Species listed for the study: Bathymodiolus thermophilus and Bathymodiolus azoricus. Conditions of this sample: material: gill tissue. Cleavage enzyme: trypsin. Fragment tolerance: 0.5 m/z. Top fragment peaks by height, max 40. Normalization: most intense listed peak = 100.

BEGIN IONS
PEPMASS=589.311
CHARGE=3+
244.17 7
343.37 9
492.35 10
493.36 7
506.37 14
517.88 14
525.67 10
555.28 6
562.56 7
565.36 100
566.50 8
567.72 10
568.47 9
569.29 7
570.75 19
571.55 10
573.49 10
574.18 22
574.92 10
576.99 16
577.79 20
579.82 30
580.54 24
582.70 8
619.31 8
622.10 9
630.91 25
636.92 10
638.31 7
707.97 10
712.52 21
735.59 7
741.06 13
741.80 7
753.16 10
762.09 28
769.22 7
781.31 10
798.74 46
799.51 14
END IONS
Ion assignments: y2 at 244.17, y3 at 343.37, y4 at 506.37, y5 at 619.31, y9²⁺ at 525.67, b9²⁺ at 517.88, b10²⁺ at 574.18, b11²⁺ at 630.91, b12²⁺ at 712.52, b13²⁺ at 762.09, b10-H2O²⁺ at 565.36
Interpretation: LRDNFADSDLLYVPK
Reliability: fairly high
Close rivals: none in contention
Modified residues: none; Formula: C80H124N20O25; Monoisotopic mass: 1764.9046 Da; Backbone bonds with an ion: 6 of 14; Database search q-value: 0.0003; Precursor neutral mass: 1764.911 Da; Residues the ladder does not order: L1-A6, D7-D9, P14-K15